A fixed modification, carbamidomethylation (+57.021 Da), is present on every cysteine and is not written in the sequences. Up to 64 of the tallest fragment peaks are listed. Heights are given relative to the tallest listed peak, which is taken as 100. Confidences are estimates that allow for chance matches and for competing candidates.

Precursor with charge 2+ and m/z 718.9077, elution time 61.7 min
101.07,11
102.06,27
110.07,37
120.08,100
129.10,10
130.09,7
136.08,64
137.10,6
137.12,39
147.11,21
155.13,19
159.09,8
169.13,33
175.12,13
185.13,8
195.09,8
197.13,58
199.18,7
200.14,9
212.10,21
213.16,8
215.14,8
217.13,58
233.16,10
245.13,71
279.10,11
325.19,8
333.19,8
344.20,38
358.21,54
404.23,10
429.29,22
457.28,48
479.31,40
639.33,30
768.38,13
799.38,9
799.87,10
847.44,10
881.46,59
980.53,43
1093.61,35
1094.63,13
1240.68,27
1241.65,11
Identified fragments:
- y1+ +K[Label:13C(6)15N(2)], 155.13
- y4+ +PNL, 479.31
- y5+ +C, 639.33
- y6+ +E, 768.38
- y7+ +L, 881.46
- y8+ +V, 980.53
- y9+ +L, 1093.61
- y10+ +F, 1240.68
- b2+ +VP, 197.13
- b3+ +F, 344.20
- b4+ +L, 457.28
- y1-H2O+, 137.12
- a2+, 169.13
- a4+, 429.29
- internal PN, 212.10
- internal LV, 213.16
- internal PF-CO, 217.13
- internal PF, 245.13
- internal PNL, 325.19
- internal PFL, 358.21
- Imm-E, 102.06
- Imm-F, 120.08
Peptide candidates:
#1 VPFLVLECPNLK[Label:13C(6)15N(2)], probability 0.99
PTMs: a heavy SILAC label on K12
Formula: C61[13C]6H109N13[15N]2O17S
Monoisotopic mass: 1435.7989 Da
Precursor error: +1.4 ppm
Intensity explained: 73%
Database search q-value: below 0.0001
Protein match: Oligosaccharyltransferase complex subunit OSTC (OSTC, Q9NRP0)
Observed mass: 1435.801 Da

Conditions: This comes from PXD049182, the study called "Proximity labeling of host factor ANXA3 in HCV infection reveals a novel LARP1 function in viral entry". Experimental condition: organism: Homo sapiens; hepatitis C virus; strain: Huh7.5; material: cell lysate streptavidin pull-down; extract: biotinylated proteins, streptavidin enrichment, in-gel trypsin digest. The peptides come from proteins digested with trypsin. Spectra were acquired by HCD fragmentation; the instrument was Q Exactive.